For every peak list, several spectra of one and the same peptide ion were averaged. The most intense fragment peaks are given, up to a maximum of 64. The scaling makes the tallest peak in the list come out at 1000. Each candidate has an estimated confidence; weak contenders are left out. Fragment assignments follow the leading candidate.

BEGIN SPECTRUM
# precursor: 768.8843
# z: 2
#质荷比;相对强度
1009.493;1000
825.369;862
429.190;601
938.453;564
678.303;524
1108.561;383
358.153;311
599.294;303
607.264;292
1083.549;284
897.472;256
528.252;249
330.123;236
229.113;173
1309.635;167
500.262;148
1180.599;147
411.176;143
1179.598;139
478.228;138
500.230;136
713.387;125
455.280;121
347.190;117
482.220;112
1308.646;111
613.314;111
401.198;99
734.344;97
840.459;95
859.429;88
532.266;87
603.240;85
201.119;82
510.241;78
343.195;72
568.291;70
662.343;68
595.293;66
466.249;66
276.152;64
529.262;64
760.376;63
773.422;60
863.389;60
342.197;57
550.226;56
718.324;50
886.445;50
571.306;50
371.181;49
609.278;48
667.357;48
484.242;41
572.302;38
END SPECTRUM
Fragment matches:
276.15,y2 +EK
347.19,y3 +A
478.23,y4 +M
607.26,y5 +E
678.30,y6 +A
825.37,y7 +F
938.45,y8 +L
1009.49,y9 +A
1108.56,y10 +V
1179.60,y11 +A
1308.65,y12 +E
229.11,b2 +VE
358.15,b3 +E
429.19,b4 +A
528.25,b5 +V
599.29,b6 +A
859.43,b8 +LF
411.18,b4-H2O
510.24,b5-H2O
201.12,a2
401.20,a4
500.26,a5
571.31,a6
760.38,p-NH3^2
330.12,int EEA
371.18,int EAVA
529.26,b5 M+1
572.30,a6 M+1
1180.60,y11 M+1
1309.64,y12 M+1
Candidate: VEEAVALFAEMAEK
How sure: high, 99%
Mods: none; Elemental formula: C68H109N15O23S; Calculated monoisotopic mass: 1535.7541 Da; Matched intensity: 76%; Bonds covered: 11 of 13; Order not shown by the fragments: V1-E2, E13-K14

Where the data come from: Taxon: Zea mays. Ions fragmented via CID.